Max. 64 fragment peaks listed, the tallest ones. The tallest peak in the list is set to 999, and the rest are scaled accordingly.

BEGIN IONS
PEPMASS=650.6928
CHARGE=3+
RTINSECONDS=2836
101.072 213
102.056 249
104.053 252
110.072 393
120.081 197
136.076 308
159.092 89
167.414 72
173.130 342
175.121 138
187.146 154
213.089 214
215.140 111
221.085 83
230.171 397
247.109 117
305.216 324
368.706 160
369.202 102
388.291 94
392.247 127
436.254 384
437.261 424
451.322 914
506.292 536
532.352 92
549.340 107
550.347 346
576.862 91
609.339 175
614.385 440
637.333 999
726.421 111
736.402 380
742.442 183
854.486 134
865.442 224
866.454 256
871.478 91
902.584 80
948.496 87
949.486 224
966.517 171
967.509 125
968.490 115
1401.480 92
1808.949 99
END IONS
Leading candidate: [+304.2071]-SNMVETLEQYK[+304.2071] (firm, 99%)
Formula: C73[13C]14H142N16[15N]4O27S
Monoisotopic mass: 1949.0425 Da
Explained intensity: 55%
Backbone bonds with an ion: 9 of 10
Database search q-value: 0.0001
Stretches of unproven order: T6-L7
Fragment ions: 101.072 -> imm. Q, 102.056 -> imm. E, 104.053 -> imm. M, 136.076 -> imm. Y, 187.146 -> internal TL-CO, 215.140 -> internal TL, 305.216 -> whole tag, 392.247 -> b1, 436.254 -> y4 2+, 451.322 -> y1, 506.292 -> b2, 609.339 -> a3, 614.385 -> y2, 637.333 -> b3, 736.402 -> b4, 742.442 -> y3, 865.442 -> b5, 871.478 -> y4

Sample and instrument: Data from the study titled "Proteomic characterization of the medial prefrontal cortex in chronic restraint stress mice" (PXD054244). The sample was prepared from Mus musculus. Conditions of this sample: material: medial prefrontal cortex. Protease: trypsin. Instrument of acquisition: Orbitrap Fusion Lumos.